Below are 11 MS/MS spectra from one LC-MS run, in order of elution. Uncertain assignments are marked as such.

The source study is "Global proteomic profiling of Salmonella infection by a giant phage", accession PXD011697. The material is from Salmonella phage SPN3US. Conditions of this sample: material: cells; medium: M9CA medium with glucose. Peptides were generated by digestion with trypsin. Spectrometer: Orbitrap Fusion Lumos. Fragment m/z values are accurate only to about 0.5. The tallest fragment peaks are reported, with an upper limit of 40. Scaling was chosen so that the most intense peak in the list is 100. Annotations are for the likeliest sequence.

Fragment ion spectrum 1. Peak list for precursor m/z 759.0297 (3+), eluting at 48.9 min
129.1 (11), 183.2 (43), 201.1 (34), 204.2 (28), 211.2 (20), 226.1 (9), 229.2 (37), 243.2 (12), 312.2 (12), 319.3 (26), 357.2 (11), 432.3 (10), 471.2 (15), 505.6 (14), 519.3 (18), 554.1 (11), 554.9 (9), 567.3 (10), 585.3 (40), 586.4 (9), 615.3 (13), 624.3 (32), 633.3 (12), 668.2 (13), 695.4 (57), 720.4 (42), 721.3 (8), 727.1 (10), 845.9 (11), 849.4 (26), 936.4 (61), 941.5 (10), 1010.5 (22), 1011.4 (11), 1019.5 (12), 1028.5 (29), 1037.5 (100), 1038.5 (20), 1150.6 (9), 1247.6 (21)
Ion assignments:
* 204.2 = y2+ +GK
* 319.3 = y3+ +D
* 432.3 = y4+ +I
* 519.3 = y5+ +S
* 633.3 = y6+ +N
* 720.4 = y7+ +S
* 849.4 = y8+ +E
* 936.4 = y9+ +S
* 1037.5 = y10+ +T
* 1150.6 = y11+ +I
* 1247.6 = y12+ +P
* 624.3 = y12++
* 668.2 = y13++ +S
* 845.9 = y17++
* 229.2 = b2+ +VE
* 585.3 = b5+ +NKN
* 941.5 = b9+
* 1028.5 = b10+ +S
* 129.1 = y1-H2O+
* 1019.5 = y10-H2O+
* 211.2 = b2-H2O+
* 1010.5 = b10-H2O+
* 201.1 = a2+
* 471.2 = b4+ or b9++
* 615.3 = y6-H2O+ or y12-H2O++
* 586.4 = b5+ isotope
* 721.3 = y7+ isotope
* 1011.4 = b10-H2O+ isotope
* 1038.5 = y10+ isotope
Putative peptide: VENKNPGN[Deamidated]SSPITSESNSIDGK
Match probability: 85%

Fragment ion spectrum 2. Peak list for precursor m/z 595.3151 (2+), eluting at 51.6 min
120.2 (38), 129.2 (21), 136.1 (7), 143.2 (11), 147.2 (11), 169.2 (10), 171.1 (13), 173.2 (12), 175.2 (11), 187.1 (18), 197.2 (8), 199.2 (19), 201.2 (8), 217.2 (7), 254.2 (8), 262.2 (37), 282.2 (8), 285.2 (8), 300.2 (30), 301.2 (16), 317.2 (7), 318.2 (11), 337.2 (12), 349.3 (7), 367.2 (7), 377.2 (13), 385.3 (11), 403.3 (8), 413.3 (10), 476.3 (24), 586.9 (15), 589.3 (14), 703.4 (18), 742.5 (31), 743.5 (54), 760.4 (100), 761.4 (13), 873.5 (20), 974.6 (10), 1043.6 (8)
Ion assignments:
* 147.2 = y1+ +K
* 317.2 = y3+ +GI
* 742.5 = y8+
* 262.2 = b2+ +FN
* 703.4 = b7+
* 760.4 = b8+ +G
* 873.5 = b9+ +L
* 1043.6 = b11+ +GI
* 129.2 = y1-H2O+
* 300.2 = y3-NH3+
* 413.3 = y4-NH3+
* 761.4 = b8+ isotope
Putative peptide: FNGQ[Deamidated]PASGLGIK
Match probability: 40%
Competing matches: FN[Deamidated]GQPASGLGIK (prob. 30%)
Localization is not certain.

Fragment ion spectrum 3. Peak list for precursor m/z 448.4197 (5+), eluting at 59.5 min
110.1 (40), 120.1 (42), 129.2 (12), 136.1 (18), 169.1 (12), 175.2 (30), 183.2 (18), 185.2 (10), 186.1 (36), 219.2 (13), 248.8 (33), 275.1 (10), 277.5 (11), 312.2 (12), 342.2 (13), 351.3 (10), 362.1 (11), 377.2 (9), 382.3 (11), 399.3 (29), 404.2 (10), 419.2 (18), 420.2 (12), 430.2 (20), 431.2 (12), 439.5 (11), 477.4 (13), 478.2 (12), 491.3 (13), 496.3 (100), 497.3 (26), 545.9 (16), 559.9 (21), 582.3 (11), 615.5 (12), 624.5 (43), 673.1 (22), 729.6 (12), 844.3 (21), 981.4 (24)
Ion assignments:
* 175.2 = y1+ +R
* 312.2 = y2+ +H
* 399.3 = y3+ +S
* 496.3 = y4+ +P
* 248.8 = y4++
* 419.2 = b3+ +FRD
* 582.3 = b4+ +Y
* 844.3 = b6+ +FD
* 981.4 = b7+ +H
* 491.3 = b7++
* 559.9 = b8++ +H
* 624.5 = b9++ +E
* 673.1 = b10++ +P
* 729.6 = b11++ +I
* 615.5 = b9-H2O++
* 110.1 = immonium H
* 120.1 = immonium F
* 136.1 = immonium Y
* 497.3 = y4+ isotope
Putative peptide: FRDYFDHHEPIANVPSHR with an M+1 precursor
Match probability: 99%

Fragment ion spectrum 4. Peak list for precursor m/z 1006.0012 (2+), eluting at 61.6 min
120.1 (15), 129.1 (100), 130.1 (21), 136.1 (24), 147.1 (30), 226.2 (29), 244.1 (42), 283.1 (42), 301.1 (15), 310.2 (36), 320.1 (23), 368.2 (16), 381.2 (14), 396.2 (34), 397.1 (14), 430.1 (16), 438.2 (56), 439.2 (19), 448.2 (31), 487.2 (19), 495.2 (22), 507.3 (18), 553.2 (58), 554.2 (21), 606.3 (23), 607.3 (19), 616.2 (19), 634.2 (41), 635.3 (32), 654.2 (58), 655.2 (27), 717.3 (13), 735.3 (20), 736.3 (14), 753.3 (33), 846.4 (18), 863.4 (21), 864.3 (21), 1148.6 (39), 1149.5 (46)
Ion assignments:
* 147.1 = y1+ +K
* 310.2 = y2+ +Y
* 381.2 = y3+ +A
* 438.2 = y4+ +G
* 553.2 = y5+ +N[Deamidated]
* 654.2 = y6+ +T
* 753.3 = y7+ +V
* 1148.6 = y11+
* 320.1 = b3+ +FGD
* 448.2 = b4+ +K
* 634.2 = b5+ +W
* 735.3 = b6+ +T
* 863.4 = b7+ +Q
* 129.1 = y1-H2O+
* 430.1 = b4-H2O+
* 616.2 = b5-H2O+
* 717.3 = b6-H2O+
* 606.3 = a5+
* 846.4 = b7-NH3+ or y15++
* 136.1 = immonium Y
* 439.2 = y4+ isotope
* 554.2 = y5+ isotope
* 655.2 = y6+ isotope
Putative peptide: FGDKWTQPANIVTN[Deamidated]GAYK
Match probability: 98%

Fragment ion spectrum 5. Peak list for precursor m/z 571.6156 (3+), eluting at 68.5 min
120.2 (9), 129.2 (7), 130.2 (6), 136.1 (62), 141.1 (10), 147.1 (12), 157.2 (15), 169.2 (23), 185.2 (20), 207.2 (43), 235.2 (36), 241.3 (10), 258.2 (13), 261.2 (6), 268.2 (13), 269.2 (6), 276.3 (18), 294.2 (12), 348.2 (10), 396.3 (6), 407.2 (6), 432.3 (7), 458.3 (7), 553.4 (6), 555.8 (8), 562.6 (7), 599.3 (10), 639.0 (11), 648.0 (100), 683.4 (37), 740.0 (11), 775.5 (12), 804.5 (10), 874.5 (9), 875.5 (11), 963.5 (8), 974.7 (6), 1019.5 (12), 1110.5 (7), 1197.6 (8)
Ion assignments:
* 147.1 = y1+ +K
* 276.3 = y2+ +E
* 963.5 = y7+
* 1110.5 = y8+ +F
* 555.8 = y8++
* 1197.6 = y9+ +S
* 599.3 = y9++
* 648.0 = y10++ +P
* 683.4 = y11++ +A
* 740.0 = y12++ +I
* 235.2 = b2+ +YA
* 348.2 = b3+ +I
* 129.2 = y1-H2O+
* 258.2 = y2-H2O+
* 639.0 = y10-H2O++
* 207.2 = a2+
* 120.2 = immonium F
* 136.1 = immonium Y
Putative peptide: YAIAPSFTW[Dioxidation]RPDEK
Match probability: 80%

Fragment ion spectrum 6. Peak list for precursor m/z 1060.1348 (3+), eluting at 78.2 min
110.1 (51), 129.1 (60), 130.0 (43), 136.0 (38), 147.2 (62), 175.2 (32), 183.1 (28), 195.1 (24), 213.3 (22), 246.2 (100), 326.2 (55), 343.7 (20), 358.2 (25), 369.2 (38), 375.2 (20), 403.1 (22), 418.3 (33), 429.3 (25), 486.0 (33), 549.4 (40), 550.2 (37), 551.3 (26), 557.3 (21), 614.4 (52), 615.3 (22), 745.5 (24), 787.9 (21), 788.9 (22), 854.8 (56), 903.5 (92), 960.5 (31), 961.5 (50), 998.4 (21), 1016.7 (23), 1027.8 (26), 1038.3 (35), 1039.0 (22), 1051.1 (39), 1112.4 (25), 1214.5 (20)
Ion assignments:
* 147.2 = y1+ +K
* 246.2 = y2+ +V
* 418.3 = y4+ +GD
* 614.4 = y6+ +PV
* 358.2 = y7++ +T
* 903.5 = y9+ +TS
* 960.5 = y10+ +G
* 549.4 = y11++ +H
* 998.4 = b17++
* 129.1 = y1-H2O+
* 403.1 = b3-NH3+
* 110.1 = immonium H
* 136.0 = immonium Y
* 615.3 = y6+ isotope
Putative peptide: C[Carbamidomethyl]MQMAM[Oxidation]HGVDTPIDYLN[Deamidated]SHGTSTPVGDVK
Match probability: 30%
Competing matches: C[Carbamidomethyl]MQM[Oxidation]AMHGVDTPIDYLN[Deamidated]SHGTSTPVGDVK (prob. 20%); C[Carbamidomethyl]MQ[Deamidated]MAM[Oxidation]HGVDTPIDYLNSHGTSTPVGDVK (prob. 5%); C[Carbamidomethyl]MQMAM[Oxidation]HGVDTPIDYLNSHGTSTPVGDVK with an M+1 precursor (prob. 5%)

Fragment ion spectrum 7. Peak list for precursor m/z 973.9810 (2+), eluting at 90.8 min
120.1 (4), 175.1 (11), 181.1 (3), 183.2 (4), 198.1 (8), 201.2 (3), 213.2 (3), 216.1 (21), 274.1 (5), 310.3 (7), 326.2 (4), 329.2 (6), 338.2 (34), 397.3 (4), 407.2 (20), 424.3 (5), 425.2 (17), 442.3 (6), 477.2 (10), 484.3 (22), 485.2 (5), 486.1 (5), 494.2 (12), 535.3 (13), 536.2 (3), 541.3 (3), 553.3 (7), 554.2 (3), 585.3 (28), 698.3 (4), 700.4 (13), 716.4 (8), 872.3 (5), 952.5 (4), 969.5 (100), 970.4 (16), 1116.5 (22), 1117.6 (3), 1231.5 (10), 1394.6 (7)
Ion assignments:
* 175.1 = y1+ +R
* 274.1 = y2+ +V
* 484.3 = y4+ +PI
* 585.3 = y5+ +T
* 700.4 = y6+ +D
* 872.3 = y8+ +GD
* 969.5 = y9+ +P
* 1116.5 = y10+ +F
* 1231.5 = y11+ +D
* 1394.6 = y12+ +Y
* 338.2 = b3+ +[Glu->pyro-Glu]-ELL
* 425.2 = b4+ +S
* 553.3 = b5+ +Q
* 716.4 = b6+ +Y
* 952.5 = y9-NH3+
* 407.2 = b4-H2O+
* 535.3 = b5-H2O+
* 698.3 = b6-H2O+
* 310.3 = a3+
* 397.3 = a4+
* 120.1 = immonium F
* 554.2 = b5+ isotope
* 970.4 = y9+ isotope
* 1117.6 = y10+ isotope
Putative peptide: [Glu->pyro-Glu]-ELLSQYDFPGDDTPIVR
Match probability: 70%

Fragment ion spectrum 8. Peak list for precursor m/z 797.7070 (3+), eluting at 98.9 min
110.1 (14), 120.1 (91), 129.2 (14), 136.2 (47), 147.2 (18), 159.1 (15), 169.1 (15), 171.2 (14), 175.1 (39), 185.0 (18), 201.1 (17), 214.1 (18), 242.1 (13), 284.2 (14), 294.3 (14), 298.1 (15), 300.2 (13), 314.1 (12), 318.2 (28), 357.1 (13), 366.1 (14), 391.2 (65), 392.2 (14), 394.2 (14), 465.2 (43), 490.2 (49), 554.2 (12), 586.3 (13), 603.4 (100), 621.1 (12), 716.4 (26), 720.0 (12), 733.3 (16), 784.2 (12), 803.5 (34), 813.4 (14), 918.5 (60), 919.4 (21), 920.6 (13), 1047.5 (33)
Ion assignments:
* 175.1 = y1+ +R
* 391.2 = y3+ +SE
* 490.2 = y4+ +V
* 603.4 = y5+ +L
* 716.4 = y6+ +I
* 803.5 = y7+ +S
* 918.5 = y8+ +D
* 1047.5 = y9+ +E
* 171.2 = b2+ +VA
* 318.2 = b3+ +F
* 465.2 = b4+ +M[Oxidation]
* 586.3 = y5-NH3+
* 813.4 = y14-H2O++
* 300.2 = b3-H2O+
* 120.1 = immonium F
* 136.2 = immonium Y
* 159.1 = immonium W
* 392.2 = y3+ isotope
* 919.4 = y8+ isotope
Putative peptide: VAFM[Oxidation]PWN[Deamidated]GYNFEDSILVSER
Match probability: 65%
Competing matches: VAFM[Oxidation]PWNGYN[Deamidated]FEDSILVSER (prob. 20%)
Localization is not certain.

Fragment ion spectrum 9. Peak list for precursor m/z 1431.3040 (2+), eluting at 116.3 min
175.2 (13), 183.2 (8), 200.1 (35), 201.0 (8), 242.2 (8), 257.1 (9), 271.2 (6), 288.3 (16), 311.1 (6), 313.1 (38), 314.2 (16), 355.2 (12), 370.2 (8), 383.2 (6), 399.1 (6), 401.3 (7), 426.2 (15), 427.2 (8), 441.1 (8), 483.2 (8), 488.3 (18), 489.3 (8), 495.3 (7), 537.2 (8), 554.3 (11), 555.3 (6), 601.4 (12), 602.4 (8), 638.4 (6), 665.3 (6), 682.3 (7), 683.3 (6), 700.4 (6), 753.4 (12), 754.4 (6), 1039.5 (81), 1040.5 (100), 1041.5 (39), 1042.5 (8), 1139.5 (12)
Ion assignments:
* 175.2 = y1+ +R
* 288.3 = y2+ +L
* 401.3 = y3+ +L
* 488.3 = y4+ +S
* 601.4 = y5+ +L
* 700.4 = y6+ +V
* 1040.5 = y9+ +PQN[Deamidated]
* 1139.5 = y10+ +V
* 200.1 = b2+ +AQ
* 313.1 = b3+ +I
* 426.2 = b4+ +L
* 554.3 = b5+ +Q
* 682.3 = b6+ +Q
* 753.4 = b7+ +A
* 271.2 = y2-NH3+
* 383.2 = y3-H2O+
* 183.2 = b2-NH3+
* 537.2 = b5-NH3+
* 665.3 = b6-NH3+
* 489.3 = y4+ isotope
* 754.4 = b7+ isotope
* 1041.5 = y9+ isotope
Putative peptide: AQILQQAGTSVLAQANQVPQN[Deamidated]VLSLLR
Match probability: 50%
Competing matches: AQILQQAGTSVLAQANQVPQ[Deamidated]NVLSLLR (prob. 25%); AQILQQAGTSVLAQANQVPQNVLSLLR with an M+1 precursor (prob. 10%)

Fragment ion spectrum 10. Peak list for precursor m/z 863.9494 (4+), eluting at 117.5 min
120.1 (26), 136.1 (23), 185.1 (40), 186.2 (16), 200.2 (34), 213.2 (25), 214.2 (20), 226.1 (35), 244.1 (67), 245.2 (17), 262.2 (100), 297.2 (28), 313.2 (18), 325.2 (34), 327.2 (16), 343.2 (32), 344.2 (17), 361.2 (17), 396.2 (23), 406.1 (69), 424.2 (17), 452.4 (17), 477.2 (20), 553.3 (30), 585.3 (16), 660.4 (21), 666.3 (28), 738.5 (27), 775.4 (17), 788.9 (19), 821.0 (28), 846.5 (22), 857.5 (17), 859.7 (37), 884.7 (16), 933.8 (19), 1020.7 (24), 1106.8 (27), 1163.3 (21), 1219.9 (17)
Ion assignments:
* 262.2 = y2+ +SR
* 660.4 = y6+
* 775.4 = y7+ +D
* 1020.7 = y18++
* 1106.8 = y20++ +GD
* 1163.3 = y21++ +L
* 1219.9 = y22++ +L
* 846.5 = y23+++ +V
* 884.7 = y24+++ +N
* 933.8 = y25+++ +F
* 244.1 = b2+ +EN
* 343.2 = b3+ +V
* 226.1 = b2-H2O+
* 325.2 = b3-H2O+
* 396.2 = b4-H2O+
* 859.7 = prec-H2O++++
* 120.1 = immonium F
Putative peptide: ENVAQLFNVLLGDSHGLNIETLDK[Carbamidomethyl]DVALDSR
Match probability: 20%
Competing matches: ENVAQLFNVLLGDSH[Carbamidomethyl]GLNIETLDKDVALDSR (prob. 15%)
Localization is not certain.

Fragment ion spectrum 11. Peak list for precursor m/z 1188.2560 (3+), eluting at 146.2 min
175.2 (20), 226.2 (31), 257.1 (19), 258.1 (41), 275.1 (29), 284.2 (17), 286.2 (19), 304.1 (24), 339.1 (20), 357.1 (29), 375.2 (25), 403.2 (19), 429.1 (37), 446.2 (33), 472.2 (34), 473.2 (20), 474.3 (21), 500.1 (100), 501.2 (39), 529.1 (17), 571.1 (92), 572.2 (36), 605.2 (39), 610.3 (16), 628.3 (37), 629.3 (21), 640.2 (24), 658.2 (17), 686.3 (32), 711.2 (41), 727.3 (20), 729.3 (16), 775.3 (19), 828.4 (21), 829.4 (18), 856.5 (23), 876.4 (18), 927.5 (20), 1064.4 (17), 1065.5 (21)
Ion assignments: nothing assigned
Putative peptide: no peptide assigned